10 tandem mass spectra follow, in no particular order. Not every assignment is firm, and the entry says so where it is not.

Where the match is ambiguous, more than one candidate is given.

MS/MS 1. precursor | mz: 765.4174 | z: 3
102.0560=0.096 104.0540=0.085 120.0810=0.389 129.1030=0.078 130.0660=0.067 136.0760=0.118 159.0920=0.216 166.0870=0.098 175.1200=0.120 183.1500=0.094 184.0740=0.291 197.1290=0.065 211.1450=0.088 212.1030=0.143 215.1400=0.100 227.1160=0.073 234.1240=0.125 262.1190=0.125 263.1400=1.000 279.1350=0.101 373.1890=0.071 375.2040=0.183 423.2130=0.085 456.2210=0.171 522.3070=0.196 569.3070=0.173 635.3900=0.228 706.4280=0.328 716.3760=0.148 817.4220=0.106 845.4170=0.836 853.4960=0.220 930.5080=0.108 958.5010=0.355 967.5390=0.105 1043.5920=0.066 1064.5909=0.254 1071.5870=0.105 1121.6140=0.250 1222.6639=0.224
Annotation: Imm-E 102.0560, Imm-F 120.0810, y1+ 175.1200, internal LT-H2O 197.1290, internal PN 212.1030, internal LT 215.1400, b2-NH3+ 227.1160, internal NF-CO 234.1240, internal NF 262.1190, b7++ 423.2130, b4+ 456.2210, y4+ 522.3070, b5+ 569.3070, y5+ 635.3900, y6+ 706.4280, b6+ 716.3760, a7+ 817.4220, b7+ 845.4170, y7+ 853.4960, a8+ 930.5080, b8+ 958.5010, y8+ 967.5390, a9+ 1043.5920, y9+ 1064.5909, b9+ 1071.5870, y10+ 1121.6140, y11+ 1222.6639
Putative peptide: SRPDLFEILTGPNFALTVFR picked at isotope +1 99%
Calculated mass: 2292.2267 Da; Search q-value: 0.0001

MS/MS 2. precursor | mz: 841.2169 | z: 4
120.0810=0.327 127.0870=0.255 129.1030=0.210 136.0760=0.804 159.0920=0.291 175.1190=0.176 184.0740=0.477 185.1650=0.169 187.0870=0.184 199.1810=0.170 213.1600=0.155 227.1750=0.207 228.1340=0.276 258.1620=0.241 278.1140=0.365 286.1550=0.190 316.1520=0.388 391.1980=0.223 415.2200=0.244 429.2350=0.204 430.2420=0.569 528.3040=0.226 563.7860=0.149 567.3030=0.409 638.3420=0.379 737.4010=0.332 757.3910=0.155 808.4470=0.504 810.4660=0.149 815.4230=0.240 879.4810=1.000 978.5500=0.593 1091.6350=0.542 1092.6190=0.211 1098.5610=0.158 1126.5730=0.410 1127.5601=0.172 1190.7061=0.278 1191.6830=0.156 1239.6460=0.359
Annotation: Imm-Y 136.0760, Imm-W 159.0920, y1+ 175.1190, internal IV-CO 185.1650, internal LL-CO 199.1810, internal IV 213.1600, internal LL 227.1750, internal NL 228.1340, a2+ 258.1620, internal YN 278.1140, b2+ 286.1550, internal DSI 316.1520, internal IYN 391.1980, internal SDIV 415.2200, internal LLSD 429.2350, y4+ 430.2420, b10++ 563.7860, y5+ 567.3030, y6+ 638.3420, y7+ 737.4010, b6+ 757.3910, y8+ 808.4470, b14++ 815.4230, y9+ 879.4810, y10+ 978.5500, y11+ 1091.6350, b10+ 1126.5730, y12+ 1190.7061, b11+ 1239.6460
Putative peptide: VWDSIRPNSAIYNLLLSDIVLVAAVAHPTGR picked at isotope +1 98%
Calculated mass: 3359.8354 Da; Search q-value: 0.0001

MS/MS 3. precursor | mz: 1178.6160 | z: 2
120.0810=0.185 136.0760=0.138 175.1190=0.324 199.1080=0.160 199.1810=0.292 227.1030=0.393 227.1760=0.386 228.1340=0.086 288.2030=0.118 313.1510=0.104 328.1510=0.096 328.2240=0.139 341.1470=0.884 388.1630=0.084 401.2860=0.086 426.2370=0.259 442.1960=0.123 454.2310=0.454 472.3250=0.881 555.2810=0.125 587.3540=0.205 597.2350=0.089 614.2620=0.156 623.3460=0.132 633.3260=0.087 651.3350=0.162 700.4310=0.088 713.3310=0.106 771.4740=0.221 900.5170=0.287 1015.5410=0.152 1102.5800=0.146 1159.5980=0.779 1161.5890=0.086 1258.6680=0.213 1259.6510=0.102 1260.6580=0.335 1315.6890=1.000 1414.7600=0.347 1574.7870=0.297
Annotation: y1+ 175.1190, internal TP 199.1080, a2+ 199.1810, internal PE 227.1030, b2+ 227.1760, internal NL 228.1340, y2+ 288.2030, internal TPE 328.1510, b3+ 328.2240, internal PEN 341.1470, internal NLC(+57.02) 388.1630, y3+ 401.2860, internal TPEN 442.1960, internal PENL 454.2310, y4+ 472.3250, y5+ 587.3540, internal PENLC(+57.02) 614.2620, b6-NH3+ 651.3350, y6+ 700.4310, internal PENLC(+57.02)V 713.3310, y7+ 771.4740, y8+ 900.5170, y9+ 1015.5410, y10+ 1102.5800, y11+ 1159.5980, y12+ 1258.6680, y13+ 1315.6890, y14+ 1414.7600, y15+ 1574.7870
Putative peptide: LLTPENLC(+57.02)VGVGSDEAIDALLR picked at isotope +1 95%
Calculated mass: 2354.2152 Da; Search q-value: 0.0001

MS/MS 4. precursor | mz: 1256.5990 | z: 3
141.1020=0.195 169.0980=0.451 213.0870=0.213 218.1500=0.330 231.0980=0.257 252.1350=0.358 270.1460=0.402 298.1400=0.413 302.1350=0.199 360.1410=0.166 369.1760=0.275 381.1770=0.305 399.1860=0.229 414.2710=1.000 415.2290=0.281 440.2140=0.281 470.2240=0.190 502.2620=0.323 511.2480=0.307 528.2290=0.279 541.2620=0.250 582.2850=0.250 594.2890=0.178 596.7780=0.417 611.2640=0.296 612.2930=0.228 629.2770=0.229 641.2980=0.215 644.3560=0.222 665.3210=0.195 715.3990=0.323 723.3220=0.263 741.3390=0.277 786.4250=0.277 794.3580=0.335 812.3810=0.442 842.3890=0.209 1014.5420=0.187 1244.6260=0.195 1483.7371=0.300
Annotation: a2+ 141.1020, b2+ 169.0980, internal TE-H2O 213.0870, y2+ 218.1500, internal TE 231.0980, a3+ 270.1460, b3+ 298.1400, internal ATE 302.1350, internal TEE 360.1410, b4+ 369.1760, internal ATEP 399.1860, y4+ 414.2710, b5+ 440.2140, internal PATEA 470.2240, b6+ 511.2480, internal PATEE 528.2290, internal PATEAA 541.2620, b7+ 582.2850, internal PATEET 629.2770, y6+ 644.3560, b8-H2O+ 665.3210, y7+ 715.3990, y8+ 786.4250, b9-H2O+ 794.3580, b9+ 812.3810, y10+ 1014.5420, y12+ 1244.6260, y15+ 1483.7371
Putative peptide: APEAAAATEPATEAAAETPATEETPAATEEVAATEPVAK picked at isotope +3 90%
Calculated mass: 3763.7800 Da; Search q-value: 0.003

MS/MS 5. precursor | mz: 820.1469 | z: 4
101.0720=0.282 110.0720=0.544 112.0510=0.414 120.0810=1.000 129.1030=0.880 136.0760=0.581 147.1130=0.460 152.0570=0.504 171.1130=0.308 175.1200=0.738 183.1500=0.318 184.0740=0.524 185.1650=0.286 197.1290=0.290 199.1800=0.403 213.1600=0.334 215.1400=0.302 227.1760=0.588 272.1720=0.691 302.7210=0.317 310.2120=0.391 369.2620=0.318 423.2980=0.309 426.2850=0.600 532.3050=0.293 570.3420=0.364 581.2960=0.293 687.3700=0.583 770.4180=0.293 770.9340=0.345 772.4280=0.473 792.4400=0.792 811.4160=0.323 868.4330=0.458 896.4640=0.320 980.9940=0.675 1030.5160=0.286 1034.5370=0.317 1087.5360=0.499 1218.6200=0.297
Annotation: Imm-Q 101.0720, Imm-F 120.0810, y1+ 175.1200, y2+ 272.1720, b3+ 369.2620, b4+ 426.2850, y5+ 570.3420, b8+ 792.4400, y15++ 811.4160, y16++ 868.4330, y8+ 896.4640, y18++ 980.9940, b11+ 1034.5370, b13-H3PO4+ 1218.6200
Putative peptide: RLVGPPGDAGNTT(+79.97)PQNGFRGPPNPNDQIGPR picked at isotope +1 65% / RLVGPPGDAGNT(+79.97)TPQNGFRGPPNPNDQIGPR picked at isotope +1 25%
Localization is not certain.

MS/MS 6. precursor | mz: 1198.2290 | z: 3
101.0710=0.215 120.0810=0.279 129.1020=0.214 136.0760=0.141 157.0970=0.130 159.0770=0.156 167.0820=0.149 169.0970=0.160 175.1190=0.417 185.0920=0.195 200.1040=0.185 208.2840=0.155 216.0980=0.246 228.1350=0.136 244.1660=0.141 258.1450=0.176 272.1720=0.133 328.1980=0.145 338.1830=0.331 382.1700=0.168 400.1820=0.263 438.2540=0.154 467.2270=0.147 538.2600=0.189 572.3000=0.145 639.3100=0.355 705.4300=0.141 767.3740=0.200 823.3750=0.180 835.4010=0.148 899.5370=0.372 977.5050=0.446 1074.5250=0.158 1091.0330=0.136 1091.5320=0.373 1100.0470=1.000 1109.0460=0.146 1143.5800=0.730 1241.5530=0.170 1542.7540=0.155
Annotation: Imm-Q 101.0710, Imm-Y 136.0760, b2+ 159.0770, y1+ 175.1190, b3+ 258.1450, y2+ 338.1830, internal PSSQ 400.1820, y3+ 467.2270, y4+ 538.2600, b6+ 572.3000, y5+ 639.3100, y6+ 767.3740, y8+ 977.5050, b12-NH3+ 1143.5800, y10+ 1241.5530, y14-H3PO4+ 1542.7540
Putative peptide: TGVSQVSLGHPPDWQAQYPSSQPS(+79.97)PLQTAEYR picked at isotope +1 85%
Calculated mass: 3590.6467 Da; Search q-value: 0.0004

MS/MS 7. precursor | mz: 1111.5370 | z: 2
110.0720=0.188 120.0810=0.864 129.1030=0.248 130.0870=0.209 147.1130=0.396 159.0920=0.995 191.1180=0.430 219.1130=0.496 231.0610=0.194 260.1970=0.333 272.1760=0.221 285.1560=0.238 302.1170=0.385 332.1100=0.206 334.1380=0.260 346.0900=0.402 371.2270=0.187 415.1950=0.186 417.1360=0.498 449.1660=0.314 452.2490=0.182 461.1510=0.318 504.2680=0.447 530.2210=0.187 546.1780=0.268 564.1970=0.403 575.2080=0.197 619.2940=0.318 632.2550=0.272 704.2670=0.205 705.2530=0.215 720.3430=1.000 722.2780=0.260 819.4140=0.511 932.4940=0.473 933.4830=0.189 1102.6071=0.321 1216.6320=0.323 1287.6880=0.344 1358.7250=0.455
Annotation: Imm-F 120.0810, y1-H2O+ 129.1030, y1-NH3+ 130.0870, y1+ 147.1130, Imm-W 159.0920, a2+ 191.1180, b2+ 219.1130, internal DD 231.0610, y2+ 260.1970, internal NGL 285.1560, internal TDD 332.1100, b3+ 334.1380, internal DDD 346.0900, y3-H2O+ 371.2270, internal DWL 415.1950, b4+ 449.1660, internal TDDE 461.1510, y4+ 504.2680, b5-H2O+ 546.1780, b5+ 564.1970, y5+ 619.2940, y6+ 720.3430, y7+ 819.4140, y8+ 932.4940, y10+ 1102.6071, y11+ 1216.6320, y12+ 1287.6880, y13+ 1358.7250
Putative peptide: FADDDWLAANGLLVTDDEIK picked at isotope +1 99%
Calculated mass: 2220.0586 Da; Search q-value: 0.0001

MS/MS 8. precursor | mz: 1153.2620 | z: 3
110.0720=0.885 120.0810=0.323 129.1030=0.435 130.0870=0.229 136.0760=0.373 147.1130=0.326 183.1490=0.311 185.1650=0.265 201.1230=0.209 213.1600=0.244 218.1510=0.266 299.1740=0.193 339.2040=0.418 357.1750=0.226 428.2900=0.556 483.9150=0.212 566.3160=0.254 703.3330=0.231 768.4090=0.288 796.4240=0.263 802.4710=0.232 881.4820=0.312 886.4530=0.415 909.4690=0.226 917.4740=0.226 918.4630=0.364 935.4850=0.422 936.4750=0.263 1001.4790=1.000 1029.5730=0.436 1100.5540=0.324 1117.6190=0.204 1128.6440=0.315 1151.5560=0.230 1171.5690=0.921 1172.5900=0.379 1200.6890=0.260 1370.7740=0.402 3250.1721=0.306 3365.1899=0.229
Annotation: Imm-H 110.0720, Imm-F 120.0810, a2+ 185.1650, b2+ 213.1600, internal PIQ 339.2040, internal AVDA 357.1750, b10++ 566.3160, b7+ 768.4090, b14++ 796.4240, b8+ 881.4820, y8+ 886.4530, b16++ 917.4740, y9+ 1001.4790, y10+ 1100.5540, y11+ 1171.5690
Putative peptide: IVAHAFEIIHLMTDQNPIQIAVDAIVNC(+57.02)GPR picked at isotope +2 50% / IVAHAFEIIHLMTDQNPIQ(+0.98)IAVDAIVNC(+57.02)GPR picked at isotope +1 35%
Deamidation and a 13C precursor both add about 1 Da.

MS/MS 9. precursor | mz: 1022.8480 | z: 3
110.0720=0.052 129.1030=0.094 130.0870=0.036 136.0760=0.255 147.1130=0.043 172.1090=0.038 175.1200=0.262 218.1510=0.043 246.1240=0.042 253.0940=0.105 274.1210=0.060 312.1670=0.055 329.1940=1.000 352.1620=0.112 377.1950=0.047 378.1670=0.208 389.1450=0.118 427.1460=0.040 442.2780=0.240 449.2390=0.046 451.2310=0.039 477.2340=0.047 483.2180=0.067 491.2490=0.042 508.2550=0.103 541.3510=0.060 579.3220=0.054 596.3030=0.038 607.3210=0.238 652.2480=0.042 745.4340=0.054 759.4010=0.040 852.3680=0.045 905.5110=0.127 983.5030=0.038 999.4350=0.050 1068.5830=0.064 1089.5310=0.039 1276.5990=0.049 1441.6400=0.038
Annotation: Imm-H 110.0720, y1+ 175.1200, b2+ 253.0940, y3-NH3+ 312.1670, y3+ 329.1940, b3+ 352.1620, y4+ 442.2780, b4+ 451.2310, internal PEGAQ 483.2180, b5+ 508.2550, y5+ 541.3510, a6+ 579.3220, internal PEGAQL 596.3030, b6+ 607.3210, y7+ 745.4340, b11+ 1089.5310, y11+ 1276.5990
Putative peptide: DHVVGVPEGAQLLASTDVC(+57.02)ENQGFVIPGR picked at isotope +2 90%
Calculated mass: 3063.5084 Da; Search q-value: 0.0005

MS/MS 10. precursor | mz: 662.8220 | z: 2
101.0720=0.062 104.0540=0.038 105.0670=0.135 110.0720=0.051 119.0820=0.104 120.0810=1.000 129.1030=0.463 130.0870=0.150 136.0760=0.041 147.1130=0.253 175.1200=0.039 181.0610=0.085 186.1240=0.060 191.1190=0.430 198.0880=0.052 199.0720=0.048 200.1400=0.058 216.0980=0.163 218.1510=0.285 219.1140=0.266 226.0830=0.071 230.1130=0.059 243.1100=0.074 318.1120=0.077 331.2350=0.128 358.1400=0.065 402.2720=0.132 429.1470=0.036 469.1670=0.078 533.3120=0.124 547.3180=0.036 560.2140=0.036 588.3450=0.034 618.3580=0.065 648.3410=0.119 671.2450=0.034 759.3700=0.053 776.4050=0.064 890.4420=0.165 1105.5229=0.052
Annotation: Imm-Q 101.0720, Imm-M 104.0540, Imm-F 120.0810, y1-H2O+ 129.1030, y1-NH3+ 130.0870, y1+ 147.1130, a2+ 191.1190, internal SQ-H2O 198.0880, y2-H2O+ 200.1400, internal SQ 216.0980, y2+ 218.1510, b2+ 219.1140, internal QN 243.1100, internal DMA 318.1120, y3+ 331.2350, y4+ 402.2720, y5+ 533.3120, y6+ 648.3410, y7-NH3+ 759.3700, y7+ 776.4050, y8+ 890.4420, y10+ 1105.5229
Putative peptide: FASQNQDMALAK picked at isotope +1 99%
Calculated mass: 1322.6289 Da; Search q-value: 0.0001

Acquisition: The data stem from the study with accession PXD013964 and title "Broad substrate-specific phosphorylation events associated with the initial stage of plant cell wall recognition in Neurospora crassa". Species: Neurospora crassa. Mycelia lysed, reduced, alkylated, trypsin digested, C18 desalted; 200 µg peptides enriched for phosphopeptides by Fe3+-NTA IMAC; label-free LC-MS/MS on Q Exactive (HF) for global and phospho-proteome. The protease here was trypsin.